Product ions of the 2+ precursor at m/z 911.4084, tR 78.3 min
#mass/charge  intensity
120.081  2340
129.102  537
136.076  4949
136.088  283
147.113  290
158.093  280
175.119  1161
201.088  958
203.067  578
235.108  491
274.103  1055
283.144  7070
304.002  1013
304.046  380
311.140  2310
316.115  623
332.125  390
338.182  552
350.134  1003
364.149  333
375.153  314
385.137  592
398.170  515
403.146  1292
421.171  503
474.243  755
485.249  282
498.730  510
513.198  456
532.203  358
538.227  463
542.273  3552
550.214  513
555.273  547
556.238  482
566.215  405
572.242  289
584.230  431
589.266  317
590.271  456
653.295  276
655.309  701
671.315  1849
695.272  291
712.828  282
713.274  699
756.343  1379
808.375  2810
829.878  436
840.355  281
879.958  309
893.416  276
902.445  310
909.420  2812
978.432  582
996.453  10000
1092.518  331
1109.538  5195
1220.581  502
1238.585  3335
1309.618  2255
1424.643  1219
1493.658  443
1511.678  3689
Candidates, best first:
1. YFSDAEISTHEGFYR - 99%
Theoretical neutral mass: 1820.8006 Da; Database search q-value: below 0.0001; Measured neutral mass: 1820.802 Da; Stretches of unproven order: none
Explained peaks: 120.081 F immonium; 136.076 Y immonium; 158.093 y1-17; 175.119 y1; 201.088 AE internal; 203.067 SD internal; 235.108 FS internal; 274.103 SDA internal; 283.144 a2; 311.140 b2; 316.115 DAE internal; 332.125 FSD-18 internal; 338.182 y2; 350.134 FSD internal; 398.170 b3; 403.146 SDAE internal; 421.171 FSDA internal; 485.249 y3; 498.730 y8^2; 513.198 b4; 542.273 y4; 555.273 y9^2; 556.238 a5; 584.230 b5; 655.309 y11^2; 671.315 y5; 695.272 b6-18; 712.828 y12^2; 713.274 b6; 756.343 y13^2; 808.375 y6; 829.878 y14^2; 909.420 y7; 996.453 y8; 1092.518 y9-17; 1109.538 y9; 1220.581 y10-18; 1238.585 y10; 1309.618 y11; 1424.643 y12; 1493.658 y13-18; 1511.678 y13

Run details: The biological source of the sample is Helicobacter cinaedi CCUG 18818 = ATCC BAA-847. Experimental condition: strain: ATCC BAA-847. Digestion: trypsin. MS/MS acquired on Q Exactive HF.